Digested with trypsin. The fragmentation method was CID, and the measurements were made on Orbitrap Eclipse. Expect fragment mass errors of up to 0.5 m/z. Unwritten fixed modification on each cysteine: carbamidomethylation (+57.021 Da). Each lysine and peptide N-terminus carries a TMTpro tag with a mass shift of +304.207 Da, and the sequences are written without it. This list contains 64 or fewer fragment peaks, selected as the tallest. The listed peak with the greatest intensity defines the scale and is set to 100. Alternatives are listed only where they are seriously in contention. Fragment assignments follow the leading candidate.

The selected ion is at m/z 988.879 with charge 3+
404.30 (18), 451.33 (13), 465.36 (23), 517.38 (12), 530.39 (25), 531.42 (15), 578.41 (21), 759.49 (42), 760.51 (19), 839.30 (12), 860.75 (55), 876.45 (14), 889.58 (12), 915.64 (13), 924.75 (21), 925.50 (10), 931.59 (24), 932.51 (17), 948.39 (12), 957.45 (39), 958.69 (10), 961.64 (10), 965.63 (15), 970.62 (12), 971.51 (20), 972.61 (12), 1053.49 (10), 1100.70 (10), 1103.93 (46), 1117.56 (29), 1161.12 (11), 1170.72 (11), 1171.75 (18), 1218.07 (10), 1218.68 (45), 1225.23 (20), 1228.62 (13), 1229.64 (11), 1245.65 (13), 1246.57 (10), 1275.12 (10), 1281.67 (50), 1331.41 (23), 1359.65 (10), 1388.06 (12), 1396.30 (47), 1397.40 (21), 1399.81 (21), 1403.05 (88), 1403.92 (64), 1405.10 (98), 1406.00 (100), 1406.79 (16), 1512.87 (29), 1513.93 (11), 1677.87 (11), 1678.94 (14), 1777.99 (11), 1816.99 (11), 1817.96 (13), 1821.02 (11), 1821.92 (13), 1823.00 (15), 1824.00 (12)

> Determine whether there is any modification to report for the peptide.
No, none to report.

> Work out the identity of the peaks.
* 530.39 = y4
* 759.49 = y6
* 1117.56 = y10
* 1245.65 = y11
* 1677.87 = y12
* 1053.49 = y17^2
* 1281.67 = y21^2
* 404.30 = b1
* 517.38 = b2
* 860.75 = b11^2
* 924.75 = b12^2
* 1103.93 = b16^2
* 1161.12 = b17^2
* 1218.07 = b18^2
* 1275.12 = b19^2
* 1331.41 = b20^2
* 971.51 = y9-NH3
* 1228.62 = y11-NH3
* 1170.72 = b9-H2O
* 1171.75 = b9-NH3
* 915.64 = b12-H2O^2
* 931.59 = b6 or y8
* 760.51 = y6+i
* 972.61 = y9-NH3+i
* 1229.64 = y11-NH3+i
* 1246.57 = y11+i
* 1678.94 = y12+i

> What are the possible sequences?
VLSQQAASVVKQEGGDNDLIER
Estimated probability: 99%
Other candidates: -

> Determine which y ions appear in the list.
y4, y6, y10, y11, y12, y17 and y21.

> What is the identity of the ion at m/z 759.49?
m/z 759.49 is y6: the last 6 residues (NDLIER), charge 1+.

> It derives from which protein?
Adenylosuccinate lyase (ADSL, P30566), residues 405 to 426.

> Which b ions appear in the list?
b1, b2, b11, b12, b16, b17, b18, b19 and b20.